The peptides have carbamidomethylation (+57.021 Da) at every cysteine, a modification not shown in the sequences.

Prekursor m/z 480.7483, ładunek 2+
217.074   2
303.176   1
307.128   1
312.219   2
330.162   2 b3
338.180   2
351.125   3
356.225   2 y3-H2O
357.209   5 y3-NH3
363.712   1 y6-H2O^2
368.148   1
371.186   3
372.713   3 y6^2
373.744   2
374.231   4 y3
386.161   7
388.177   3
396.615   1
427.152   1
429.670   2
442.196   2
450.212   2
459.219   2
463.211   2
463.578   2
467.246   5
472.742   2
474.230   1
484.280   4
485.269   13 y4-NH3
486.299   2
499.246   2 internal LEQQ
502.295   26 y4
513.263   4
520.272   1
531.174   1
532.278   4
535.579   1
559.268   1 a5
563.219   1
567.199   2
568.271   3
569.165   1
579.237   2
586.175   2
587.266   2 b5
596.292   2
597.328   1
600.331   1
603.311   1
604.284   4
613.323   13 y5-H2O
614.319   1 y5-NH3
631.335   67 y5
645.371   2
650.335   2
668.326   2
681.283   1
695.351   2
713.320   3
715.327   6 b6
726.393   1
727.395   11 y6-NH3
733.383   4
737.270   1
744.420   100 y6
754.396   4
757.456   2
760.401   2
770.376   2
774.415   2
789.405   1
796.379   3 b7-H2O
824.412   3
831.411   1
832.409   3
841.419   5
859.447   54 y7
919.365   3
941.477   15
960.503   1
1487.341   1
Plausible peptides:
#1 TDLEQQVK | 99%
Molecular formula: C40H69N11O16
Calculated mass: 959.4924 Da
Precursor mass error: -10.7 ppm
Protein: Uncharacterized protein (PDIGIT_LOCUS7175, A0A9W4UFV2)
Position in protein: 721-728
Observed mass: 959.482 Da
Peptide ends: one end was not made by the enzyme
Order not fixed by the main ion series: V7-K8

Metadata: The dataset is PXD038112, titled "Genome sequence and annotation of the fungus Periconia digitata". This one is from Periconia digitata. Protease: trypsin. Recorded on timsTOF Pro.